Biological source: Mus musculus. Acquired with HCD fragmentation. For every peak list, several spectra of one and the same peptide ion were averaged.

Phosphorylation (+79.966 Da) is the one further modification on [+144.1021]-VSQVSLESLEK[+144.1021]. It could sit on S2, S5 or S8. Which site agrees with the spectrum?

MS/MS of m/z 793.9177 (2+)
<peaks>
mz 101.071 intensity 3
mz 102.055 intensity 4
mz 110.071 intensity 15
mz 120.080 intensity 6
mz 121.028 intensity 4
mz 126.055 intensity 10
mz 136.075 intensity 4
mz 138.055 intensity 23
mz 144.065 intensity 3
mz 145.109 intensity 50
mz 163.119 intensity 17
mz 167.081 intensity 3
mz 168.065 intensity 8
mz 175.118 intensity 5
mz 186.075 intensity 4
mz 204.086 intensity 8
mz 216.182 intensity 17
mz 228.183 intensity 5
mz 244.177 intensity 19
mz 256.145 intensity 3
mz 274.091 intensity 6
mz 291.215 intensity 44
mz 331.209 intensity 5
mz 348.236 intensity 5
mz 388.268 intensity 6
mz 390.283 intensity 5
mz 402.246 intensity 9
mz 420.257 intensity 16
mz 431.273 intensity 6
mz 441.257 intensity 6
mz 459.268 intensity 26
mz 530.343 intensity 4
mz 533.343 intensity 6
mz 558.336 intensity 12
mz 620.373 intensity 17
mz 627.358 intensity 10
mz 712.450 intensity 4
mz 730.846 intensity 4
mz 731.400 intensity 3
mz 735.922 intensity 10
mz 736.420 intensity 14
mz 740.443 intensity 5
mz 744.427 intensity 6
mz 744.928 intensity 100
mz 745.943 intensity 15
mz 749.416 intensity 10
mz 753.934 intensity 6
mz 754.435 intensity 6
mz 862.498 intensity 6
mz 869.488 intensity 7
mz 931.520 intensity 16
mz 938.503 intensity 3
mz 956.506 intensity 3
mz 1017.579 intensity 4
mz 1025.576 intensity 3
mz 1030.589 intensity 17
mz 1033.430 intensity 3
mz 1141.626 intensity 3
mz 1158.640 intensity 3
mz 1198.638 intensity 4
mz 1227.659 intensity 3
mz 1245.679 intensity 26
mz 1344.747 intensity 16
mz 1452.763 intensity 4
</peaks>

Agreement with b2 at 331.209, b3 at 459.268 and b4 at 558.336 is found for S5 but not for S2. Looking at y4 at 620.373, y5 at 749.416 and y6 at 862.498, the match is with S5, not with S8. The position is S5, as in [+144.1021]-VSQVS[+79.9663]LESLEK[+144.1021].

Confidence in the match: 99%
Labelled peaks: {"101.071": "Q immonium", "102.055": "E immonium", "145.109": "cleaved tag", "216.182": "a1", "244.177": "b1", "291.215": "y1", "331.209": "b2", "402.246": "y2-H2O", "420.257": "y2", "431.273": "a3", "441.257": "b3-H2O", "459.268": "b3", "530.343": "a4", "533.343": "y3", "558.336": "b4", "620.373": "y4", "627.358": "b5-H3PO4", "731.400": "y5-H2O", "740.443": "b6-H3PO4", "744.928": "parent-H3PO4²⁺", "749.416": "y5", "862.498": "y6", "869.488": "b7-H3PO4", "931.520": "y7-H3PO4", "1030.589": "y8-H3PO4", "1158.640": "y9-H3PO4", "1198.638": "b10-H3PO4", "1245.679": "y10-H3PO4"}